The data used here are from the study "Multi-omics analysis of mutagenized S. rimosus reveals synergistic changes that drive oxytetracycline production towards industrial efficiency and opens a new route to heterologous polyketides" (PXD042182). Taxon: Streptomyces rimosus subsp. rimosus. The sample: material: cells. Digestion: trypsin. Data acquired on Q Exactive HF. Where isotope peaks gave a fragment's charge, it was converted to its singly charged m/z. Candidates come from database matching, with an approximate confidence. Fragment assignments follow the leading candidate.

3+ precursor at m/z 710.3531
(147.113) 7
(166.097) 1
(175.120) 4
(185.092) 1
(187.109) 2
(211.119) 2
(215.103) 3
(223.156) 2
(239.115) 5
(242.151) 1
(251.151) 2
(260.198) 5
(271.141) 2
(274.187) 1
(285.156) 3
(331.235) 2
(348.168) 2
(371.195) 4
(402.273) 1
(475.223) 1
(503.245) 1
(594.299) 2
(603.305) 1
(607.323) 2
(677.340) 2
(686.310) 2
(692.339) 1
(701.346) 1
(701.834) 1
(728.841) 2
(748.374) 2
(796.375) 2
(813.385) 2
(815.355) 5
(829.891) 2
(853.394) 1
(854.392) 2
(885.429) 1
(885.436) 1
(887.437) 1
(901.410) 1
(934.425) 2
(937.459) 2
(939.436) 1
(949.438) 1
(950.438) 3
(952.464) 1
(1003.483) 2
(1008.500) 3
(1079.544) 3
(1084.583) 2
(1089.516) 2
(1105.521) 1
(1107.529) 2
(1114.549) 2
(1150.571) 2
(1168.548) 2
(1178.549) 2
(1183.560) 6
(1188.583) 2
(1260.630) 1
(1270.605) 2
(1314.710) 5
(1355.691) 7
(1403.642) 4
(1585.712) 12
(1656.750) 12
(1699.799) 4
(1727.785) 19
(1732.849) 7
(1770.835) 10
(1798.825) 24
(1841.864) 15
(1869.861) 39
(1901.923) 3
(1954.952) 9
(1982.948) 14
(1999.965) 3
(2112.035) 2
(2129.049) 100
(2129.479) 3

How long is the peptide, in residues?
The peptide has 20 residues.

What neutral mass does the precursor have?
2128.037 Da, calculated as (m/z − 1.00728) × 3.

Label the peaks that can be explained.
[(2129.05, "parent"), (1869.86, "b_18"), (1798.83, "b_17"), (1727.79, "b_16"), (1841.86, "a_18"), (1982.95, "b_19"), (1585.71, "b_14"), (1656.75, "b_15"), (1770.84, "a_17"), (1954.95, "a_19"), (147.11, "y_1"), (260.20, "y_2"), (1314.71, "y_13"), (815.36, "b_7"), (1699.80, "a_16"), (285.16, "int(AAAA)"), (1901.92, "y_18"), (728.84, "b_13 2+"), (331.24, "y_3"), (211.12, "b_2-NH3"), (686.31, "b_6"), (1270.61, "b_11"), (402.27, "y_4")]

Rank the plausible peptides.
AREEAEELRGEGEEAAAALK (99%)

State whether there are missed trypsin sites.
2 altogether: after R2 and R9.

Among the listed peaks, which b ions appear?
b6, b7, b11, b13, b14, b15, b16, b17, b18 and b19.

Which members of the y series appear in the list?
y1, y2, y3, y4, y13 and y18.

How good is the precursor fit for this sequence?
We calculate m/z 710.3538, so the error is -1.0 ppm.